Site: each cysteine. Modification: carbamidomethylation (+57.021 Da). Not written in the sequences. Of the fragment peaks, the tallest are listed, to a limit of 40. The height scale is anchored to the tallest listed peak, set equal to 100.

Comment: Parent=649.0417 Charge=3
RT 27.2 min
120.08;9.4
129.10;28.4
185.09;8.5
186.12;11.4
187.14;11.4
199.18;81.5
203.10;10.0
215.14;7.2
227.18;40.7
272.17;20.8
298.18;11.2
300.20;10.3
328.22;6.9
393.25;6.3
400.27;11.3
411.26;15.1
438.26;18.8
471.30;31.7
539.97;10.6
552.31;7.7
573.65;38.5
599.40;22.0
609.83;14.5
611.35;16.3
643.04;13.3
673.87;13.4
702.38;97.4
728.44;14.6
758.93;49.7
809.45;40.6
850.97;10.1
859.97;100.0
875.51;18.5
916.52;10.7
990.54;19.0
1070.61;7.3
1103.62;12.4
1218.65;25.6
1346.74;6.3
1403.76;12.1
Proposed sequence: LLTTIGKDLDFEKAKPR, 99%
Modifications: none
Formula: C88H149N23O26
Share of listed intensity explained: 93%
Bond coverage: 14 of 16
Explained peaks:
120.08;9.4 (Imm-F)
129.10;28.4 (none)
185.09;8.5 (int(TT-H2O))
186.12;11.4 (int(GK))
187.14;11.4 (int(LT-CO))
199.18;81.5 (a2)
203.10;10.0 (int(TT))
215.14;7.2 (int(LT))
227.18;40.7 (b2)
272.17;20.8 (y2)
298.18;11.2 (none)
300.20;10.3 (y5 2+)
328.22;6.9 (b3)
393.25;6.3 (none)
400.27;11.3 (y3)
411.26;15.1 (b4-H2O)
438.26;18.8 (y7 2+)
471.30;31.7 (y4)
539.97;10.6 (y14 3+)
552.31;7.7 (y9 2+)
573.65;38.5 (y15 3+)
599.40;22.0 (y5)
609.83;14.5 (y10 2+)
611.35;16.3 (y16 3+)
643.04;13.3 (prec-H2O 3+)
673.87;13.4 (none)
702.38;97.4 (y12 2+)
728.44;14.6 (y6)
758.93;49.7 (y13 2+)
809.45;40.6 (y14 2+)
850.97;10.1 (y15-H2O 2+)
859.97;100.0 (y15 2+)
875.51;18.5 (y7)
916.52;10.7 (y16 2+)
990.54;19.0 (y8)
1070.61;7.3 (b10)
1103.62;12.4 (y9)
1218.65;25.6 (y10)
1346.74;6.3 (none)
1403.76;12.1 (y12)

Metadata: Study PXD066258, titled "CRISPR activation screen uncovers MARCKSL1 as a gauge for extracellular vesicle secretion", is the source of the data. In terms of species, the sample is from Homo sapiens. The digest was prepared with trypsin. Fragmentation type: HCD.